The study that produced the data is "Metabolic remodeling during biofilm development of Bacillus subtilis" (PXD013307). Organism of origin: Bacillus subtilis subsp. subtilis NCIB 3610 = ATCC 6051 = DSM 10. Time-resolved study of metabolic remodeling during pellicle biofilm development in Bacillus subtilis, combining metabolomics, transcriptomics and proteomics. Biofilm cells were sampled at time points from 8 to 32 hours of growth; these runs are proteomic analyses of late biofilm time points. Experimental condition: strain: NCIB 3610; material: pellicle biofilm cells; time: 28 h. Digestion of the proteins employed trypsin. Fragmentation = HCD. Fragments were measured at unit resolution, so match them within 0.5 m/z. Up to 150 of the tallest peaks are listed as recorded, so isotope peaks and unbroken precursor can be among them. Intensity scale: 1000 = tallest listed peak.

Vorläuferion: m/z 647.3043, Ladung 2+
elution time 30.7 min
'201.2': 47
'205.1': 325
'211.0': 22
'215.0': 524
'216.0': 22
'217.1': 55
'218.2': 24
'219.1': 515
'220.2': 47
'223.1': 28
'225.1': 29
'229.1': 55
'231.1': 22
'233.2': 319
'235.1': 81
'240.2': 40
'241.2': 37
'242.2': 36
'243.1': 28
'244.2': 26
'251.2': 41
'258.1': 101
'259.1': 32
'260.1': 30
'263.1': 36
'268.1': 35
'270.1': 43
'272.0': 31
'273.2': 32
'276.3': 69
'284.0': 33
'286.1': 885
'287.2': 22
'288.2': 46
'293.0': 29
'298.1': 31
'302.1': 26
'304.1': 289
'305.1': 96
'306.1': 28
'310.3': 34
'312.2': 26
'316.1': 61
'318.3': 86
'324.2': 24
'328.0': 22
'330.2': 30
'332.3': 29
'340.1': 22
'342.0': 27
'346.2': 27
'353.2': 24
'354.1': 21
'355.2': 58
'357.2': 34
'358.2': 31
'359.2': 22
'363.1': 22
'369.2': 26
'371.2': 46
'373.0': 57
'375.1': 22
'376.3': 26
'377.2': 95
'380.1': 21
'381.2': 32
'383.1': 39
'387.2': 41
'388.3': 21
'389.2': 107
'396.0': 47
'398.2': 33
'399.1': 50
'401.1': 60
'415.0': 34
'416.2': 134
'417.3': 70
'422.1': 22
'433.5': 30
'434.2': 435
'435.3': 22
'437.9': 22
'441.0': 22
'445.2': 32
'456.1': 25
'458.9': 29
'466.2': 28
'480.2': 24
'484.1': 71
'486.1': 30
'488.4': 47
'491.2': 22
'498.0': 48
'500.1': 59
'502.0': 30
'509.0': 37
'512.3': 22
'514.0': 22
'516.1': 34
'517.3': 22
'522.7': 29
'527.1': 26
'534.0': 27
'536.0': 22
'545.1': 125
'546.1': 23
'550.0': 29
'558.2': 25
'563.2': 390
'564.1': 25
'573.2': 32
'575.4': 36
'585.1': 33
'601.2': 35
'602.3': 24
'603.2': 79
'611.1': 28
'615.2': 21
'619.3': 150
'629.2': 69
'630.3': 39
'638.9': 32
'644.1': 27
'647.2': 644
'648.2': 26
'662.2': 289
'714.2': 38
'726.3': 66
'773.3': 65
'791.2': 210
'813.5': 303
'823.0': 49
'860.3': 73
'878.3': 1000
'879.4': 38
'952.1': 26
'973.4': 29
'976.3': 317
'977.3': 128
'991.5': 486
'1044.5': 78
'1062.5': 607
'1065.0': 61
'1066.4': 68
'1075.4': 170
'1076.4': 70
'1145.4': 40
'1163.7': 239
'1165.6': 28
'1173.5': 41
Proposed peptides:
1) AFVYSYEESAK, probability 99%
Mods: none
Intensity explained: 21%
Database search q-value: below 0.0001
Species: Bacillus subtilis
Order not fixed by the main ion series: A1-F2, S9-K11
Fragment assignments: y(3) = 305.1 | y(4) = 434.2 | y(5) = 563.2 | y(6) = 726.3 | y(7) = 813.5 | y(8) = 976.3 | y(9) = 1075.4 | b(2) = 219.1 | b(3) = 318.3 | b(7) = 860.3 | y(4)-H2O = 416.2 | y(5)-H2O = 545.1 | y(4) isotope = 435.3 | y(5) isotope = 564.1 | y(8) isotope = 977.3